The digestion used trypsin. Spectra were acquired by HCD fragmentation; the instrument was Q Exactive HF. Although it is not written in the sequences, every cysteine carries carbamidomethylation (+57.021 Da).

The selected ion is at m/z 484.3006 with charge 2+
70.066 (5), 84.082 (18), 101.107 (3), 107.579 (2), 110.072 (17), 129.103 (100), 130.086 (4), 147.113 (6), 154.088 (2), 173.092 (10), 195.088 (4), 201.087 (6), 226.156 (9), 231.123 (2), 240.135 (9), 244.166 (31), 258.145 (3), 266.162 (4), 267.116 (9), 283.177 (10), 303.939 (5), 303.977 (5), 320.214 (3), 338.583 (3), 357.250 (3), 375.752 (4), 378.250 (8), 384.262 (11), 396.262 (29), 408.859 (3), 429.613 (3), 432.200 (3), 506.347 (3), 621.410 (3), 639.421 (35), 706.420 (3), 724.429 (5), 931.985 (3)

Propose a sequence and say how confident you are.
AEKPGKIPK [99%]

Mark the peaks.
immonium P 70.066, immonium K-NH3 84.082, immonium K 101.107, y1-H2O 129.103, y1-NH3 130.086, y1 147.113, a2 173.092, b2 201.087, y2-H2O 226.156, y2 244.166, internal KPG 283.177, y6^2+ 320.214, y3 357.250, y7-NH3^2+ 375.752, y7^2+ 384.262, internal PGKI 396.262, y6 639.421, b7-H2O 706.420

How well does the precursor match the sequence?
The m/z should be 484.3004 in theory, so the error is +0.4 ppm.

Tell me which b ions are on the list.
b2.

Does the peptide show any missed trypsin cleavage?
The chain stayed uncut after K6, which makes 1.

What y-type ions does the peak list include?
y1, y2, y3, y6 and y7.